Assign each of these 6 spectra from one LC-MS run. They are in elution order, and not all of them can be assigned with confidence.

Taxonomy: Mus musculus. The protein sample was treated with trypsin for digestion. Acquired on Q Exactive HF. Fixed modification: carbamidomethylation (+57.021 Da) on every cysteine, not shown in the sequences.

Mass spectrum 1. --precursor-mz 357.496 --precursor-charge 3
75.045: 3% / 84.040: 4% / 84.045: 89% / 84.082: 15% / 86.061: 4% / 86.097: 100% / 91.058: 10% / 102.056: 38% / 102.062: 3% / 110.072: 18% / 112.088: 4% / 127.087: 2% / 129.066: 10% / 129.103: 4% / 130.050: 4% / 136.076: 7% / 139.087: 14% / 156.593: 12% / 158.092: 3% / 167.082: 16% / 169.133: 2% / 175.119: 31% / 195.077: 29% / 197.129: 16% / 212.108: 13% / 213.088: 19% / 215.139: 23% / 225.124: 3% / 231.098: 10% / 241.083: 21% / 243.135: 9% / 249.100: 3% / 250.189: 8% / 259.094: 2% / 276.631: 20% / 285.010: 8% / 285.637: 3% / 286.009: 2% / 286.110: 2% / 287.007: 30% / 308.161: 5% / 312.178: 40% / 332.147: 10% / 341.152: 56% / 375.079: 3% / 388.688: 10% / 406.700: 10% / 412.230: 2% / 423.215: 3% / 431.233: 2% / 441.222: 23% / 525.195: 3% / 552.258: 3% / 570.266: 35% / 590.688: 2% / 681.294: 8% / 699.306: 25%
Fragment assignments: 175.119 y1+ +R, 312.178 y2+ +H, 156.593 y2++, 441.222 y3+ +E, 570.266 y4+ +E, 285.637 y4++, 699.306 y5+ +E, 406.700 y6++ +L, 259.094 b2+ +EE, 158.092 y1-NH3+, 423.215 y3-H2O+, 212.108 y3-H2O++, 552.258 y4-H2O+, 276.631 y4-H2O++, 681.294 y5-H2O+, 341.152 y5-H2O++, 241.083 b2-H2O+, 102.056 a1+, 231.098 a2+, 215.139 EL-CO internal, 225.124 EL-H2O internal, 243.135 EL internal, 525.195 EEEH internal, 84.045 imm E-H2O, 86.097 imm L/I, 110.072 imm H, 112.088 imm R-NH3
ID: EELEEEHR (high)
PTMs: none; Calculated monoisotopic mass: 1069.4676 Da; Share of listed intensity explained: 71%; Species: Mus musculus; Order not fixed by the main ion series: none

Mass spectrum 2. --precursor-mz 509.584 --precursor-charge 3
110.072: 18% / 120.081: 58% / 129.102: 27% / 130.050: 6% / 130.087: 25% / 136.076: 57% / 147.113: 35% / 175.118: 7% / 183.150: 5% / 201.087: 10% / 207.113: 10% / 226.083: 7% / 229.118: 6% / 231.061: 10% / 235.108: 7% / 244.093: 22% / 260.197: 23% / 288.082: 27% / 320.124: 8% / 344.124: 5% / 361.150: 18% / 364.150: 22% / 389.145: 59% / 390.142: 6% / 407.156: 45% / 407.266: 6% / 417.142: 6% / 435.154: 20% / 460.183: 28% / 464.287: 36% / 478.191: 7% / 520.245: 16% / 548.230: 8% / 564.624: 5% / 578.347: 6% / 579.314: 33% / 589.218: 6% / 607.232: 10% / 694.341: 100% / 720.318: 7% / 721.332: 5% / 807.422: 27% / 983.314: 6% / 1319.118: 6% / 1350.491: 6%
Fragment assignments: 147.113 y1+ +K, 260.197 y2+ +L, 407.266 y3+ +F, 464.287 y4+ +G, 579.314 y5+ +D, 694.341 y6+ +D, 807.422 y7+ +L, 244.093 b2+ +EN, 407.156 b3+ +Y, 478.191 b4+ +A, 607.232 b5+ +E, 720.318 b6+ +L, 129.102 y1-H2O+, 130.087 y1-NH3+, 226.083 b2-H2O+, 389.145 b3-H2O+, 460.183 b4-H2O+, 201.087 AE internal, 207.113 YA-CO internal, 229.118 LD internal, 231.061 DD internal, 235.108 YA internal, 288.082 DDG internal, 320.124 DGF internal, 364.150 YAE internal, 435.154 DDGF internal, 120.081 imm F, 136.076 imm Y
ID: ENYAELLDDGFLK (high)
PTMs: none; Calculated monoisotopic mass: 1525.7300 Da; Share of listed intensity explained: 84%; Species: Mus musculus; Order not fixed by the main ion series: E1-N2

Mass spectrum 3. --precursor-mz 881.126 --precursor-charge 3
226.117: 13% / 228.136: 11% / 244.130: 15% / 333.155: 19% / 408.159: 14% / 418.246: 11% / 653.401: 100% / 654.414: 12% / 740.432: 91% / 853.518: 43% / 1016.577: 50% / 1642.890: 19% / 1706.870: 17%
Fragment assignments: 653.401 y6+, 740.432 y7+ +S, 853.518 y8+ +I, 1016.577 y9+ +Y, 1706.870 y15+, 1642.890 y15-CH4SO+, 226.117 PQ internal, 244.130 DK internal, 333.155 GFGA internal, 408.159 PYM[Oxidation] internal
ID: IGFGAFVDKPVSPYM[Oxidation]YISPPQAIK (low)

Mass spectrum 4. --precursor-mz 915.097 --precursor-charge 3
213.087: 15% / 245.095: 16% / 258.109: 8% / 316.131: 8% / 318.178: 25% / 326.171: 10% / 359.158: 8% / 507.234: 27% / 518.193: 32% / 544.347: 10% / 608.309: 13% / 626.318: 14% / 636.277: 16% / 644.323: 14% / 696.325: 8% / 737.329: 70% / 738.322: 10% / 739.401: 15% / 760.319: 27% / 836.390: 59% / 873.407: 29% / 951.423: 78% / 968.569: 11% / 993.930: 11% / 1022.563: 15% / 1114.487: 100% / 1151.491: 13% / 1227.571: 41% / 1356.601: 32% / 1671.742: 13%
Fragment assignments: 507.234 y4+, 636.277 y5+ +E, 737.329 y6+ +T, 836.390 y7+ +V, 951.423 y8+ +D, 1114.487 y9+ +Y, 1227.571 y10+ +L, 1356.601 y11+ +E, 1671.742 y14+ +SDL, 993.930 y17++ +PM[Oxidation]A, 258.109 b3+ +GAE, 359.158 b4+ +T, 644.323 b7+ +TLA, 626.318 b7-H2O+, 739.401 b8-H2O+, 245.095 PM[Oxidation] internal, 316.131 PM[Oxidation]A internal, 518.193 PM[Oxidation]ASD internal
ID: GAETTLALPM[Oxidation]ASDLELYDVTENSMR (high)
PTMs: oxidation on M10; Calculated monoisotopic mass: 2742.2728 Da; Share of listed intensity explained: 75%; Species: Mus musculus; Order not fixed by the main ion series: G1-E3, T5-A7, P9-A11, S12-L14, N22-R25

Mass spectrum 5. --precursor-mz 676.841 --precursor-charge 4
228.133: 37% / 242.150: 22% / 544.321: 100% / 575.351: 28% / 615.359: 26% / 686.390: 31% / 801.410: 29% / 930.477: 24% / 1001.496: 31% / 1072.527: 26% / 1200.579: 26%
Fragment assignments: 544.321 y5+, 615.359 y6+ +A, 686.390 y7+ +A, 801.410 y8+ +D, 930.477 y9+ +E, 1001.496 y10+ +A, 1072.527 y11+ +A, 1200.579 y12+ +Q, 228.133 VQ internal, 242.150 LQ internal
ID: AVEASNAYSSILQAVQAAEDAAGQALR (fairly high)
PTMs: none; Calculated monoisotopic mass: 2703.3464 Da; Share of listed intensity explained: 93%; Order not fixed by the main ion series: A1-V15, G23-R27

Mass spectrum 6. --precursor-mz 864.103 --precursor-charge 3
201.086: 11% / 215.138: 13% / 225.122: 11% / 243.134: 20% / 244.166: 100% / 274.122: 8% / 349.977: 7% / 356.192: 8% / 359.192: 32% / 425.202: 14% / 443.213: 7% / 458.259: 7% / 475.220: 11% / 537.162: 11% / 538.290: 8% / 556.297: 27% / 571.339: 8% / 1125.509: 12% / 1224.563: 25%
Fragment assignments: 244.166 y2+ +PK, 359.192 y3+ +D, 458.259 y4+ +V, 571.339 y5+ +L, 1125.509 y9+, 1224.563 y10+ +V, 243.134 b2+ +EL, 443.213 b4+ +EA, 556.297 b5+ +L, 225.122 b2-H2O+, 425.202 b4-H2O+, 538.290 b5-H2O+, 215.138 a2+, 201.086 EA internal, 356.192 IQN internal, 475.220 M[Oxidation]LVD internal
ID: ELEALIQNLENVVEDYM[Oxidation]LVDPK (fairly high)
PTMs: oxidation on M17; Calculated monoisotopic mass: 2589.2884 Da; Share of listed intensity explained: 93%; Species: Mus musculus; Order not fixed by the main ion series: E1-L2, E3-A4, I6-V12, E14-M17, P21-K22